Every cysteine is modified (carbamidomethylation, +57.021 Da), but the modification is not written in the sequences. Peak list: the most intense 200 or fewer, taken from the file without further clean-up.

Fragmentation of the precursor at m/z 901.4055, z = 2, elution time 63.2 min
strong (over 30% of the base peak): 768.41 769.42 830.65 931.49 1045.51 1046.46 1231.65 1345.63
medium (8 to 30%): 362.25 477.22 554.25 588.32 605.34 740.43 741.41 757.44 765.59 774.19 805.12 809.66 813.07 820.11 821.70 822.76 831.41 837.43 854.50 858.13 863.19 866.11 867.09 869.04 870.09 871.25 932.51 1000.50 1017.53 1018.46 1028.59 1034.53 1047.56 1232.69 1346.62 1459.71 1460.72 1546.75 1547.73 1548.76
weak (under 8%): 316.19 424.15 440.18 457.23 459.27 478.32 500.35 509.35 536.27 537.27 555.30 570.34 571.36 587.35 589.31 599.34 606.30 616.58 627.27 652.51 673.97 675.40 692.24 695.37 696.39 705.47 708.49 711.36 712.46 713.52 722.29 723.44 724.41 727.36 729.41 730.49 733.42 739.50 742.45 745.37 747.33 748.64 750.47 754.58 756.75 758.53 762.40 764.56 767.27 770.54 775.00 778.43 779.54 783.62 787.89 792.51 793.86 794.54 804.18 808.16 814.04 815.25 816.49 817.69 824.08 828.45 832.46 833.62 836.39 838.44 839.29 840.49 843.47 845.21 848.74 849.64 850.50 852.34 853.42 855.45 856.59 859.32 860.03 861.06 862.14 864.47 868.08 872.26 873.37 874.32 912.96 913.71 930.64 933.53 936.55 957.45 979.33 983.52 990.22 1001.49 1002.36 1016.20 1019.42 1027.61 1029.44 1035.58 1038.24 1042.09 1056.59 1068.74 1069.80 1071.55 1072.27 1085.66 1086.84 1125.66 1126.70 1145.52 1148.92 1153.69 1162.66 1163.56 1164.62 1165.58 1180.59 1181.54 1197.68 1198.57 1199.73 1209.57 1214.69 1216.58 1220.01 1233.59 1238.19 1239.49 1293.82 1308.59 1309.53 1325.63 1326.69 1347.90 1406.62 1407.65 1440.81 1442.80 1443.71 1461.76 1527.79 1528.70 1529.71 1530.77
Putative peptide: AALSNNWNYYQDSGAK
Conf.: high, 99%
Alternative assignments: n/a
Molecular formula: C79H112N22O27
Monoisotopic mass: 1800.8067 Da
Bond coverage: 13 of 15
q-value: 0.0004
From protein: Uncharacterized protein (mhp493, Q600G2)
Residues: 882-897
Protein's organism: Mesomycoplasma hyopneumoniae
Measured neutral mass: 1800.796 Da
Cleavage: one end was not made by the enzyme
Order taken from the database: G14-K16
What each peak is:
| m/z | ion |
|---|---|
| 362.25 | y_4 |
| 459.27 | y_5-H2O |
| 477.22 | y_5 |
| 478.32 | y_5 isotope |
| 554.25 | b_6-NH3 |
| 555.30 | b_6-NH3 isotope |
| 571.36 | b_6 |
| 587.35 | y_6-H2O |
| 588.32 | y_6-NH3 |
| 589.31 | y_6-NH3 isotope |
| 605.34 | y_6 |
| 606.30 | y_6 isotope |
| 729.41 | a_7 |
| 740.43 | b_7-NH3 |
| 741.41 | b_7-NH3 isotope |
| 757.44 | b_7 |
| 758.53 | b_7 isotope |
| 768.41 | y_7 |
| 769.42 | y_7 isotope |
| 830.65 | y_14++ |
| 853.42 | b_8-H2O |
| 854.50 | b_8-NH3 |
| 855.45 | b_8-NH3 isotope |
| 866.11 | y_15++ |
| 931.49 | y_8 |
| 932.51 | y_8 isotope |
| 1017.53 | b_9-NH3 |
| 1018.46 | b_9-NH3 isotope |
| 1034.53 | b_9 |
| 1035.58 | b_9 isotope |
| 1045.51 | y_9 |
| 1046.46 | y_9 isotope |
| 1180.59 | b_10-NH3 |
| 1231.65 | y_10 |
| 1232.69 | y_10 isotope |
| 1308.59 | b_11-NH3 |
| 1309.53 | b_11-NH3 isotope |
| 1325.63 | b_11 |
| 1326.69 | b_11 isotope |
| 1345.63 | y_11 |
| 1346.62 | y_11 isotope |
| 1459.71 | y_12 |
| 1527.79 | b_13 |
| 1528.70 | y_13-H2O |
| 1529.71 | y_13-NH3 |
| 1530.77 | y_13-NH3 isotope |
| 1546.75 | y_13 |

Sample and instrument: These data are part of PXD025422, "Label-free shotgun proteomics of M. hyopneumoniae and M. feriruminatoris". The study's record names Mesomycoplasma hyopneumoniae 232 and Mycoplasma feriruminatoris. Sample details: strain: 232; material: cells; medium: Hayflick medium without glucose with 0.5% sodium pyruvate; time: 48 h growth. enzyme=trypsin. Fragmentation by CID; spectra measured on LTQ Orbitrap Velos. Fragment m/z values are accurate only to about 0.5.